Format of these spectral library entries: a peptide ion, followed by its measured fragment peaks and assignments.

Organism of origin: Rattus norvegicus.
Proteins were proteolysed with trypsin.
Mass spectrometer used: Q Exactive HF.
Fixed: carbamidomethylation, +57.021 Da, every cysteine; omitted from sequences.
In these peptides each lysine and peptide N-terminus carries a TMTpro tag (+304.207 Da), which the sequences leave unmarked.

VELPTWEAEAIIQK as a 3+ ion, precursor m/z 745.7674
[
110.071 [0.10]
120.081 [0.25]
159.092 [0.62] [immonium W]
201.087 [0.16] [int. EA]
230.170 [0.07]
272.124 [0.05] [int. AEA]
299.103 [0.05]
305.215 [0.09] [tag ion]
316.129 [0.14] [int. WE]
387.167 [0.06] [int. WEA]
388.288 [0.07]
404.283 [0.08] [b1]
451.320 [0.61] [y1]
514.230 [0.16] [int. PTWE]
533.326 [0.22] [b2]
561.370 [0.09] [y2-H2O]
562.352 [0.22] [y2-NH3]
566.326 [0.10]
579.379 [0.59] [y2]
645.419 [0.05]
646.410 [1.00] [b3]
685.400 [0.06]
692.463 [0.66] [y3]
713.395 [0.17]
714.310 [0.06] [int. PTWEAE]
805.548 [0.21] [y4]
826.500 [0.44] [b5-H2O]
844.510 [0.96] [b5]
876.584 [0.11] [y5]
984.585 [0.08]
1002.595 [0.13] [a6]
1012.579 [0.52] [b6-H2O]
1030.586 [0.44] [b6]
1141.622 [0.15] [b7-H2O]
1159.633 [0.59] [b7]
1212.658 [0.05] [b8-H2O]
1230.670 [0.22] [b8]
1359.712 [0.09] [b9]
1430.752 [0.07] [b10]
1471.842 [0.07]
]
Match probability: 0.99

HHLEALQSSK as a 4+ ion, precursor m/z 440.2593
[
110.071 [0.39] [immonium H]
230.170 [0.10]
305.215 [0.14] [tag ion]
323.225 [0.14]
388.288 [0.05]
414.279 [0.05] [a1]
442.274 [0.27] [b1]
451.320 [0.41] [y1]
522.357 [0.05]
538.352 [0.18] [y2]
551.338 [0.09] [a2]
579.332 [0.48] [b2]
589.363 [0.09]
625.384 [0.17] [y3]
664.421 [0.10] [a3]
692.416 [0.25] [b3]
721.441 [0.05]
724.450 [0.21]
793.464 [0.05] [a4]
821.459 [0.69] [b4]
879.560 [0.91]
892.496 [1.00] [b5]
977.587 [0.05] [a6]
1005.578 [0.12] [b6]
1274.720 [0.07]
1277.727 [0.11]
1286.752 [0.08]
1289.761 [0.09]
1292.776 [0.14]
1295.770 [0.09]
1320.771 [0.05]
1430.868 [0.05]
1437.855 [0.38]
1443.877 [0.19]
1445.885 [0.18]
1448.891 [0.31]
1465.851 [0.05]
1475.885 [0.07]
1596.991 [0.21]
1602.005 [0.70]
]
Match probability: 0.99

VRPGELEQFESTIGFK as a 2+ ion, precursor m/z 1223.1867
[
230.170 [0.03]
233.180 [0.01]
305.214 [0.02] [tag ion]
451.320 [0.06] [y1]
560.385 [0.02] [b2]
598.389 [0.02] [y2]
655.410 [0.09] [y3]
768.494 [0.02] [y4]
791.440 [0.01]
843.501 [0.02] [b5]
869.541 [0.01] [y5]
956.575 [0.03] [b6]
1085.626 [0.04] [b7]
1201.673 [0.02]
1360.751 [0.02] [b9]
1461.804 [0.01] [a10]
1489.797 [0.05] [b10]
1576.828 [0.02] [b11]
1649.882 [0.02] [a12]
1659.865 [0.02] [b12-H2O]
1677.875 [0.03] [b12]
1762.966 [0.04] [a13]
1790.961 [0.03] [b13]
1847.982 [0.03] [b14]
1967.054 [0.02] [a15]
1995.050 [0.02] [b15]
2013.067 [0.02]
2141.158 [0.02]
2216.198 [0.02]
2268.199 [0.01]
2272.220 [0.02]
2285.229 [0.09]
2289.242 [0.14]
2427.345 [0.10]
2445.362 [1.00] [p]
]
Match probability: 0.99

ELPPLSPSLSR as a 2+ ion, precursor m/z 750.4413
[
110.071 [0.07]
120.081 [0.04]
136.076 [0.22]
175.119 [0.07] [y1]
230.170 [0.08]
305.215 [0.07] [tag ion]
323.225 [0.04]
419.258 [0.04]
434.257 [0.24] [b1]
451.320 [0.11]
494.784 [0.04]
519.347 [0.05] [a2]
547.341 [0.21] [b2]
548.374 [0.07]
559.320 [0.05] [y5]
686.378 [0.05]
810.406 [0.05]
833.441 [0.04]
856.490 [0.08] [y8]
936.516 [0.09] [y9-NH3]
941.573 [0.04]
947.528 [0.05]
953.542 [0.45] [y9]
989.563 [0.08]
1066.627 [0.18] [y10]
1073.649 [0.04]
1101.645 [0.14]
1158.605 [0.04]
1215.632 [0.04]
1232.655 [0.08]
1270.716 [0.05]
1313.724 [0.09]
1321.720 [0.07]
1326.738 [0.13]
1338.740 [0.57]
1343.757 [0.96]
1370.749 [0.10]
1388.775 [0.08]
1499.873 [1.00] [p]
2093.098 [0.04]
]
Match probability: 0.99

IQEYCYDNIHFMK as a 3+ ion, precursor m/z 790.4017
[
110.071 [0.91] [immonium H]
136.076 [0.41] [immonium Y]
138.055 [0.11]
204.087 [0.08]
230.170 [0.13]
257.140 [0.11] [int. HF-CO]
285.135 [0.12] [int. HF]
305.215 [0.15] [tag ion]
390.304 [0.10] [a1]
418.299 [0.27] [b1]
439.128 [0.11] [int. CYD]
451.320 [0.48] [y1]
546.359 [0.22] [b2]
582.361 [0.76] [y2]
675.400 [0.53] [b3]
697.385 [0.08]
706.351 [0.08]
729.429 [1.00] [y3]
810.469 [0.09] [a4]
838.463 [0.63] [b4]
866.488 [0.91] [y4]
907.485 [0.18]
979.572 [0.09] [y5]
998.494 [0.38] [b5]
1093.615 [0.10] [y6]
1096.518 [0.08]
1161.556 [0.09] [b6]
1276.585 [0.35] [b7]
1362.633 [0.07] [a8]
1372.607 [0.09] [b8-H2O]
1390.627 [0.71] [b8]
1503.712 [0.42] [b9]
1578.911 [0.11]
1595.755 [0.08]
1640.769 [0.22] [b10]
1787.835 [0.08] [b11]
2048.919 [0.07]
2208.052 [0.27]
2212.067 [0.27]
2368.191 [0.27]
]
Match probability: 0.99